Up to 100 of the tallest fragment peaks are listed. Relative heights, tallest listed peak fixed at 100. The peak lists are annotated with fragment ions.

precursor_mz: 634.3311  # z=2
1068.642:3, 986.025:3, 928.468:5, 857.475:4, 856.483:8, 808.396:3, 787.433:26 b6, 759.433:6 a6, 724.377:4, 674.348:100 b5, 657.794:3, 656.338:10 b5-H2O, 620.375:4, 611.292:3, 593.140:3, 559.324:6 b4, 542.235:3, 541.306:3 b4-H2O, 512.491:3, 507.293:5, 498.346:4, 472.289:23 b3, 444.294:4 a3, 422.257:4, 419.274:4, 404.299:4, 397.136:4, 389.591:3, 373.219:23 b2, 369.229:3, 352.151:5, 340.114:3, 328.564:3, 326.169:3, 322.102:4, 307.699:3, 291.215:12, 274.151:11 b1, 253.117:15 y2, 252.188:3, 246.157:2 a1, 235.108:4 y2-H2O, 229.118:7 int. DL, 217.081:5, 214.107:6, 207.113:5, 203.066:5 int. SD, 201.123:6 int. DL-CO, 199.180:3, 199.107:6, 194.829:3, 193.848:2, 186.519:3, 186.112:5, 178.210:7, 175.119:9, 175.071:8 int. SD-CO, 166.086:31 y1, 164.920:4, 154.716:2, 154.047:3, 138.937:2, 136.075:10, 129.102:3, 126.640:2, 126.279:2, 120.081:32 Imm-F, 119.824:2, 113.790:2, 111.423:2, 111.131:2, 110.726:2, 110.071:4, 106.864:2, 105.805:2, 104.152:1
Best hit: (itraq4)-EVVSDLIDSF, probability 0.99
Modified residues: an iTRAQ 4-plex tag on the N-terminus
Elemental formula: C54[13C]3H90N11[15N]O20
Error: +0.9 ppm
Explained intensity: 60%
Bonds covered: 8 of 9
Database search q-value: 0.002
Species: Mus musculus
Neutral mass: 1266.648 Da
Termini: one end was not made by the enzyme
Order taken from the database: I7-D8

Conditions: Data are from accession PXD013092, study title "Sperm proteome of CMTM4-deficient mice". Sampled organism(s): Mus musculus. The sample: material: sperm; itraq mix: Cmtm4 knockout and wild type. Enzyme used for proteolysis: trypsin. Measured on Q Exactive.